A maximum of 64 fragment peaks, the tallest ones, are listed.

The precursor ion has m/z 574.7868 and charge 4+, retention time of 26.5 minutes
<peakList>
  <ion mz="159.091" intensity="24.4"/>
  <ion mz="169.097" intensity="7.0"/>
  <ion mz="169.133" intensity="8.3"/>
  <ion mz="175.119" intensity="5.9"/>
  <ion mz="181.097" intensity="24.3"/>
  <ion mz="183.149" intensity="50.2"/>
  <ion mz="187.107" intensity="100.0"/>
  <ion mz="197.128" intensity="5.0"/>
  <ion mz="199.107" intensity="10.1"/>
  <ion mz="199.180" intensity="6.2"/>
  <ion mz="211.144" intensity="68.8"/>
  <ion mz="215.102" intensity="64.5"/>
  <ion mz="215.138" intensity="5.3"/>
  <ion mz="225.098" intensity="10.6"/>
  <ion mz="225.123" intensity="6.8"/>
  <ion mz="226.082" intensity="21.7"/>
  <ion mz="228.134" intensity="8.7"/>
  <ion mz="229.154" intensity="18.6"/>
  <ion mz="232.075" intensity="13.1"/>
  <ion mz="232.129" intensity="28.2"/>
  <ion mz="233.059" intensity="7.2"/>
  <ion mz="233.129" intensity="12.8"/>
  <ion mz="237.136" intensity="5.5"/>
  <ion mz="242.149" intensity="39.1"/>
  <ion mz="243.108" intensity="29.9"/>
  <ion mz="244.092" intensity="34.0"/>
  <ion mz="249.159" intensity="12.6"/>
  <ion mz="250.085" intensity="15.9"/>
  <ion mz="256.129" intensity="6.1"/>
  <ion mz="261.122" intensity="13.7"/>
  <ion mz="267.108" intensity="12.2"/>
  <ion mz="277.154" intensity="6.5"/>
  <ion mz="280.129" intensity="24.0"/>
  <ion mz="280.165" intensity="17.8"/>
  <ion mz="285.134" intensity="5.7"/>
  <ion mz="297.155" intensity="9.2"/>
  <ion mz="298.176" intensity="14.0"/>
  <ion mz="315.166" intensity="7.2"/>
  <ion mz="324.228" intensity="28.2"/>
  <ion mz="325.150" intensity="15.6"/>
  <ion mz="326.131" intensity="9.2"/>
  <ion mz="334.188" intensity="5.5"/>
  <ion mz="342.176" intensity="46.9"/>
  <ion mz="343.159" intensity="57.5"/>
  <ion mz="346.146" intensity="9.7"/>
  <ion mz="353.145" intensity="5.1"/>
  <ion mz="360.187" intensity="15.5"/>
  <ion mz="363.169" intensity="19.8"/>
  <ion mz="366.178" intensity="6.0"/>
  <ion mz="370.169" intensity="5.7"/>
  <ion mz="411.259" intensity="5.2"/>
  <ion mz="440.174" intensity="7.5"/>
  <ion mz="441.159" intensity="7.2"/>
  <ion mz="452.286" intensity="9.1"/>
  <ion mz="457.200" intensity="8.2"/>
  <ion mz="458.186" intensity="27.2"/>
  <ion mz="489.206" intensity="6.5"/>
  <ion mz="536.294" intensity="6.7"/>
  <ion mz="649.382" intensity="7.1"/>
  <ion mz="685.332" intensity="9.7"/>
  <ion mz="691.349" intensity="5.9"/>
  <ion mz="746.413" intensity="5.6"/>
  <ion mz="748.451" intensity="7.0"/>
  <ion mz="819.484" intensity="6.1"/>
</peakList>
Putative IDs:
1. ERHIIVAC[Carbamidomethyl]EGSPYVPVHFDA	low
Matched peaks: 489.21: y4; 536.29: b4; 649.38: b5; 685.33: y6; 748.45: b6; 819.48: b7

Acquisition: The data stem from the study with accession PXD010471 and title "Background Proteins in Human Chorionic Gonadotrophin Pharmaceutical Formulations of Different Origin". Sample: Homo sapiens. The peptides result from digestion with trypsin. The measurements used Q Exactive as the mass spectrometer and HCD for fragmentation.